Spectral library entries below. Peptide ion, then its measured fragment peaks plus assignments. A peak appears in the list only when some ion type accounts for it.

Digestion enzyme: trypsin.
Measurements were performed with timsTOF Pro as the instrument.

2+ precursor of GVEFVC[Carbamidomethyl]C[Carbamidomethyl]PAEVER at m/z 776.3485
(277.1150, 93) int(EF)
(286.1398, 69) b3+
(405.2121, 93) a4+
(433.2054, 177) b4+
(504.2778, 106) a5+
(510.7123, 93) y8++
(532.2738, 105) b5+
(560.2540, 38) y9++
(560.7523, 42) y9++ 13C
(567.2012, 55) int(FVC[Carbamidomethyl]C[Carbamidomethyl])
(692.3040, 76) b6+
(698.3032, 65) y11++
(700.3605, 673) y6+
(860.3906, 360) y7+
(1020.4185, 999) b9+
(1119.4843, 319) y9+
(1395.5983, 72) y11+
How sure: secure